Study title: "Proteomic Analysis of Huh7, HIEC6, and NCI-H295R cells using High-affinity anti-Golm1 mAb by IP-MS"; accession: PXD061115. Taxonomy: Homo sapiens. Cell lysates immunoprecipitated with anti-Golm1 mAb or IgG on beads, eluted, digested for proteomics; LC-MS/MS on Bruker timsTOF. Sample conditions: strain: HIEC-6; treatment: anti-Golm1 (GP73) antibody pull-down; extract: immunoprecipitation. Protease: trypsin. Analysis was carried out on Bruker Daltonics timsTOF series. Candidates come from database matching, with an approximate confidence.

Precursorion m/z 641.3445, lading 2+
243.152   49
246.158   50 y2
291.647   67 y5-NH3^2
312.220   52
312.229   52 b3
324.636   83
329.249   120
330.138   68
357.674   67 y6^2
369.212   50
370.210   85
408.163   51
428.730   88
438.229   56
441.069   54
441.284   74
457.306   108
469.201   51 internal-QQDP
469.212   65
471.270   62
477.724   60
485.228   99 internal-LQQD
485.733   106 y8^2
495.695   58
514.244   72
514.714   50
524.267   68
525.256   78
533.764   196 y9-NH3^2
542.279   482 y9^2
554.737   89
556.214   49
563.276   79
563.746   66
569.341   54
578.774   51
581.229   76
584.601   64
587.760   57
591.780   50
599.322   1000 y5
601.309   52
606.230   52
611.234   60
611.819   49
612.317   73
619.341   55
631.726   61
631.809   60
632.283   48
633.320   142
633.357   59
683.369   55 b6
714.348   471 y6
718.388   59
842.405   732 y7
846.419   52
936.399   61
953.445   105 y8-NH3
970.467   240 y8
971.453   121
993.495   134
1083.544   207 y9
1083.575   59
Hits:
1) VVLQQDPQQAR (confidence 99%)
Chemical formula: C54H92N18O18
Theoretical neutral mass: 1280.6837 Da
Mass error: -7.2 ppm
Matched intensity: 55%
Neutral mass: 1280.674 Da
Residues whose order the peaks leave open: P7-Q9, A10-R11